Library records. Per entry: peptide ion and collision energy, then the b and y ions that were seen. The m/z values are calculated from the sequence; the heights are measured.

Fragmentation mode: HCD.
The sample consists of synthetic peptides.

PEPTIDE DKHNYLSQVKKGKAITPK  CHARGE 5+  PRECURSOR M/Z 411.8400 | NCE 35
peak_mz:122.586 | y:0.01 | annotation:y2(2+)
peak_mz:147.113 | y:0.38 | annotation:y1
peak_mz:173.110 | y:0.01 | annotation:y3(2+)
peak_mz:191.098 | y:0.16 | annotation:b3(2+)
peak_mz:229.652 | y:0.02 | annotation:y4(2+)
peak_mz:244.129 | y:0.07 | annotation:b2
peak_mz:244.166 | y:1.00 | annotation:y2
peak_mz:248.119 | y:0.09 | annotation:b4(2+)
peak_mz:265.171 | y:0.01 | annotation:y5(2+)
peak_mz:324.218 | y:0.01 | annotation:y9(3+)
peak_mz:329.218 | y:0.02 | annotation:y6(2+)
peak_mz:329.651 | y:0.08 | annotation:b5(2+)
peak_mz:345.213 | y:0.39 | annotation:y3
peak_mz:357.241 | y:0.01 | annotation:y10(3+)
peak_mz:357.729 | y:0.03 | annotation:y7(2+)
peak_mz:381.188 | y:0.12 | annotation:b3
peak_mz:386.193 | y:0.07 | annotation:b6(2+)
peak_mz:399.927 | y:0.01 | annotation:y11(3+)
peak_mz:421.777 | y:0.08 | annotation:y8(2+)
peak_mz:428.938 | y:0.27 | annotation:y12(3+)
peak_mz:429.709 | y:0.06 | annotation:b7(2+)
peak_mz:458.297 | y:0.06 | annotation:y4
peak_mz:466.633 | y:0.09 | annotation:y13(3+)
peak_mz:485.824 | y:0.11 | annotation:y9(2+)
peak_mz:493.738 | y:0.03 | annotation:b8(2+)
peak_mz:495.231 | y:0.10 | annotation:b4
peak_mz:509.619 | y:0.02 | annotation:b13(3+)
peak_mz:520.987 | y:0.01 | annotation:y14(3+)
peak_mz:529.334 | y:0.08 | annotation:y5
peak_mz:533.298 | y:0.03 | annotation:b14(3+)
peak_mz:535.358 | y:0.09 | annotation:y10(2+)
peak_mz:543.272 | y:0.01 | annotation:b9(2+)
peak_mz:599.388 | y:0.05 | annotation:y11(2+)
peak_mz:604.676 | y:0.01 | annotation:b16(3+)
peak_mz:604.688 | y:0.01 | annotation:y16(3+)
peak_mz:642.904 | y:0.14 | annotation:y12(2+)
peak_mz:658.294 | y:0.05 | annotation:b5
peak_mz:699.446 | y:0.02 | annotation:y13(2+)
peak_mz:714.451 | y:0.07 | annotation:y7
peak_mz:771.378 | y:0.02 | annotation:b6
peak_mz:842.546 | y:0.05 | annotation:y8
peak_mz:858.410 | y:0.01 | annotation:b7
peak_mz:970.641 | y:0.02 | annotation:y9

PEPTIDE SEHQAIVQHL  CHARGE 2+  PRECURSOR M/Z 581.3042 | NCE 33
peak_mz:132.102 | y:0.02 | annotation:y1
peak_mz:217.082 | y:0.05 | annotation:b2
peak_mz:269.161 | y:1.00 | annotation:y2
peak_mz:333.664 | y:0.02 | annotation:b6(2+)
peak_mz:354.141 | y:0.48 | annotation:b3
peak_mz:383.198 | y:0.03 | annotation:b7(2+)
peak_mz:397.219 | y:0.12 | annotation:y3
peak_mz:447.227 | y:0.02 | annotation:b8(2+)
peak_mz:473.267 | y:0.44 | annotation:y8(2+)
peak_mz:482.199 | y:0.36 | annotation:b4
peak_mz:496.288 | y:0.20 | annotation:y4
peak_mz:515.757 | y:0.16 | annotation:b9(2+)
peak_mz:537.788 | y:0.02 | annotation:y9(2+)
peak_mz:553.237 | y:0.55 | annotation:b5
peak_mz:609.372 | y:0.12 | annotation:y5
peak_mz:666.321 | y:0.49 | annotation:b6
peak_mz:680.409 | y:0.31 | annotation:y6
peak_mz:765.389 | y:0.34 | annotation:b7
peak_mz:808.468 | y:0.18 | annotation:y7
peak_mz:893.448 | y:0.31 | annotation:b8
peak_mz:945.526 | y:0.08 | annotation:y8
peak_mz:1030.506 | y:0.05 | annotation:b9

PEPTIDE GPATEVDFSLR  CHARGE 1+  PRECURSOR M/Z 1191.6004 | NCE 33
peak_mz:155.081 | y:0.03 | annotation:b2
peak_mz:175.119 | y:0.32 | annotation:y1
peak_mz:226.119 | y:0.07 | annotation:b3
peak_mz:288.203 | y:0.07 | annotation:y2
peak_mz:327.166 | y:0.08 | annotation:b4
peak_mz:375.235 | y:0.07 | annotation:y3
peak_mz:456.209 | y:0.07 | annotation:b5
peak_mz:522.303 | y:1.00 | annotation:y4
peak_mz:555.277 | y:0.07 | annotation:b6
peak_mz:637.330 | y:0.08 | annotation:y5
peak_mz:670.304 | y:0.05 | annotation:b7
peak_mz:736.399 | y:0.17 | annotation:y6
peak_mz:1037.526 | y:0.07 | annotation:y9

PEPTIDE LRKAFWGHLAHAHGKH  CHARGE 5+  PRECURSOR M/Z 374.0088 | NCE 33
peak_mz:156.077 | y:1.00 | annotation:y1
peak_mz:199.647 | y:0.02 | annotation:b3(2+)
peak_mz:235.166 | y:0.09 | annotation:b4(2+)
peak_mz:239.630 | y:0.09 | annotation:y4(2+)
peak_mz:253.133 | y:0.01 | annotation:y7(3+)
peak_mz:270.192 | y:0.09 | annotation:b2
peak_mz:275.148 | y:0.04 | annotation:y5(2+)
peak_mz:284.172 | y:0.03 | annotation:y2
peak_mz:308.700 | y:0.01 | annotation:b5(2+)
peak_mz:332.856 | y:0.02 | annotation:b8(3+)
peak_mz:336.514 | y:0.03 | annotation:y9(3+)
peak_mz:341.193 | y:0.18 | annotation:y3
peak_mz:343.678 | y:0.10 | annotation:y6(2+)
peak_mz:355.521 | y:0.02 | annotation:y10(3+)
peak_mz:379.196 | y:0.09 | annotation:y7(2+)
peak_mz:398.287 | y:0.16 | annotation:b3
peak_mz:401.740 | y:0.01 | annotation:b6(2+)
peak_mz:417.548 | y:0.01 | annotation:y11(3+)
peak_mz:430.250 | y:0.05 | annotation:b7(2+)
peak_mz:435.738 | y:0.06 | annotation:y8(2+)
peak_mz:439.916 | y:0.01 | annotation:b11(3+)
peak_mz:469.325 | y:0.06 | annotation:b4
peak_mz:478.252 | y:0.12 | annotation:y4
peak_mz:498.780 | y:0.25 | annotation:b8(2+)
peak_mz:504.268 | y:0.03 | annotation:y9(2+)
peak_mz:532.779 | y:0.06 | annotation:y10(2+)
peak_mz:549.289 | y:0.12 | annotation:y5
peak_mz:555.322 | y:0.07 | annotation:b9(2+)
peak_mz:590.841 | y:0.06 | annotation:b10(2+)
peak_mz:616.393 | y:0.03 | annotation:b5
peak_mz:625.818 | y:0.01 | annotation:y11(2+)
peak_mz:686.348 | y:0.03 | annotation:y6
peak_mz:757.385 | y:0.04 | annotation:y7
peak_mz:802.472 | y:0.01 | annotation:b6
peak_mz:859.494 | y:0.05 | annotation:b7
peak_mz:870.469 | y:0.02 | annotation:y8
peak_mz:1180.674 | y:0.01 | annotation:b10

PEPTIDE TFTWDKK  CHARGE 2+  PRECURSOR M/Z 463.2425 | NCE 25
peak_mz:147.113 | y:0.05 | annotation:y1
peak_mz:249.123 | y:0.31 | annotation:b2
peak_mz:275.208 | y:0.27 | annotation:y2
peak_mz:339.184 | y:0.05 | annotation:y5(2+)
peak_mz:350.171 | y:0.05 | annotation:b3
peak_mz:390.190 | y:0.01 | annotation:b6(2+)
peak_mz:390.235 | y:0.06 | annotation:y3
peak_mz:412.719 | y:0.11 | annotation:y6(2+)
peak_mz:536.250 | y:0.01 | annotation:b4
peak_mz:576.314 | y:0.16 | annotation:y4
peak_mz:651.277 | y:0.06 | annotation:b5
peak_mz:677.362 | y:1.00 | annotation:y5
peak_mz:779.372 | y:0.01 | annotation:b6
peak_mz:824.430 | y:0.07 | annotation:y6

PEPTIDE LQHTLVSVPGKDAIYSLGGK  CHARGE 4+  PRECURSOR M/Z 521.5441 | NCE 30
peak_mz:147.113 | y:0.02 | annotation:y1
peak_mz:187.624 | y:0.01 | annotation:y4(2+)
peak_mz:204.134 | y:0.02 | annotation:y2
peak_mz:231.140 | y:0.01 | annotation:y5(2+)
peak_mz:240.632 | y:0.01 | annotation:b4(2+)
peak_mz:242.150 | y:0.01 | annotation:b2
peak_mz:261.156 | y:0.09 | annotation:y3
peak_mz:297.174 | y:0.01 | annotation:b5(2+)
peak_mz:312.671 | y:0.02 | annotation:y6(2+)
peak_mz:346.708 | y:0.01 | annotation:b6(2+)
peak_mz:369.213 | y:0.01 | annotation:y7(2+)
peak_mz:370.205 | y:0.01 | annotation:y11(3+)
peak_mz:374.240 | y:0.05 | annotation:y4
peak_mz:379.209 | y:0.02 | annotation:b3
peak_mz:390.224 | y:0.03 | annotation:b7(2+)
peak_mz:402.556 | y:0.14 | annotation:y12(3+)
peak_mz:435.578 | y:0.01 | annotation:y13(3+)
peak_mz:439.758 | y:0.01 | annotation:b8(2+)
peak_mz:461.272 | y:0.13 | annotation:y5
peak_mz:480.257 | y:0.05 | annotation:b4
peak_mz:526.293 | y:0.04 | annotation:y10(2+)
peak_mz:554.803 | y:0.05 | annotation:y11(2+)
peak_mz:593.341 | y:0.08 | annotation:b5
peak_mz:603.330 | y:1.00 | annotation:y12(2+)
peak_mz:614.676 | y:0.01 | annotation:y18(3+)
peak_mz:624.335 | y:0.14 | annotation:y6
peak_mz:627.347 | y:0.01 | annotation:b18(3+)
peak_mz:638.356 | y:0.01 | annotation:b12(2+)
peak_mz:646.355 | y:0.01 | annotation:b19(3+)
peak_mz:652.864 | y:0.03 | annotation:y13(2+)
peak_mz:657.362 | y:0.01 | annotation:y19(3+)
peak_mz:673.875 | y:0.03 | annotation:b13(2+)
peak_mz:692.409 | y:0.06 | annotation:b6
peak_mz:696.380 | y:0.05 | annotation:y14(2+)
peak_mz:730.417 | y:0.01 | annotation:b14(2+)
peak_mz:737.419 | y:0.03 | annotation:y7
peak_mz:745.914 | y:0.01 | annotation:y15(2+)
peak_mz:779.441 | y:0.10 | annotation:b7
peak_mz:808.456 | y:0.04 | annotation:y8
peak_mz:878.509 | y:0.02 | annotation:b8
peak_mz:923.483 | y:0.06 | annotation:y9
peak_mz:1051.578 | y:0.01 | annotation:y10
peak_mz:1108.600 | y:0.02 | annotation:y11
peak_mz:1205.652 | y:0.01 | annotation:y12

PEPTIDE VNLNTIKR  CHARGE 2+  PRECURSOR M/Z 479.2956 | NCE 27
peak_mz:175.119 | y:0.19 | annotation:y1
peak_mz:214.119 | y:0.80 | annotation:b2
peak_mz:303.214 | y:0.07 | annotation:y2
peak_mz:316.198 | y:0.02 | annotation:y5(2+)
peak_mz:327.203 | y:0.12 | annotation:b3
peak_mz:372.740 | y:0.47 | annotation:y6(2+)
peak_mz:416.298 | y:0.11 | annotation:y3
peak_mz:429.761 | y:1.00 | annotation:y7(2+)
peak_mz:441.246 | y:0.02 | annotation:b4
peak_mz:517.346 | y:0.25 | annotation:y4
peak_mz:631.389 | y:0.75 | annotation:y5
peak_mz:744.473 | y:0.96 | annotation:y6
peak_mz:858.516 | y:0.31 | annotation:y7